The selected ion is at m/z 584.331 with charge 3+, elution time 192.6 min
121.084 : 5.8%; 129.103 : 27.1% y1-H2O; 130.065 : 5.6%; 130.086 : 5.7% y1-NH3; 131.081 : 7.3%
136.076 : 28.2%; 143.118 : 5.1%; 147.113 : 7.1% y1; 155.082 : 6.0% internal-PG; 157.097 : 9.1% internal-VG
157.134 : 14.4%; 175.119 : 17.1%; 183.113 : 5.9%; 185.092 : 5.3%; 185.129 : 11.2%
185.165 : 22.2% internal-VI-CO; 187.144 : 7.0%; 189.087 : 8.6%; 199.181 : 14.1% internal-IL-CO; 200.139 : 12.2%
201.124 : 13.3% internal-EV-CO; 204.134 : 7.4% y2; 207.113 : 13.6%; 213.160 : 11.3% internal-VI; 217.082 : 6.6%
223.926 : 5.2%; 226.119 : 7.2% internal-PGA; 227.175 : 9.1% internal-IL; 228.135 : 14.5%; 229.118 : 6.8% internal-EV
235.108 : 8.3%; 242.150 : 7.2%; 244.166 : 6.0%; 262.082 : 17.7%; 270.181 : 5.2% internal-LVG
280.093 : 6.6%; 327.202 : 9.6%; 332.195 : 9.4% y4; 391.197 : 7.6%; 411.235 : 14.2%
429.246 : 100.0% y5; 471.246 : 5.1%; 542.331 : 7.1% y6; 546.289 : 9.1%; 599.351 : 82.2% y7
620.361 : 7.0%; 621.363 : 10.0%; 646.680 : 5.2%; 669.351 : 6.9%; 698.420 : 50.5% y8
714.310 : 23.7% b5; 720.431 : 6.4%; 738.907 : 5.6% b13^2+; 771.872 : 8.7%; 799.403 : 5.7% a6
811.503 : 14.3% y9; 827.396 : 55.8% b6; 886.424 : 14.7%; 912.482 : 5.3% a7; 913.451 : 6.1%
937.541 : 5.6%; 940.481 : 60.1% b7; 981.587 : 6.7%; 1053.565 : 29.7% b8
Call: KEC[Nethylmaleimide]EVILLVGLPGAGK, 0.99
Bonds covered: 11 of 15
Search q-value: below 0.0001
Residues whose order the peaks leave open: K1-V5

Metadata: Organism(s): Drosophila melanogaster. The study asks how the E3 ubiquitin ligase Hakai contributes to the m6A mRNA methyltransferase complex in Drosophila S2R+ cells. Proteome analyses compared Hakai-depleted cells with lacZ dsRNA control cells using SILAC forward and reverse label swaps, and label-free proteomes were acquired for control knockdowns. Recorded for this sample: strain: S2R+; material: cells; genotype: control knockdown (lacZ dsRNA). Digestion was done with trypsin. Precursors were fragmented using HCD; instrument: Q Exactive Plus.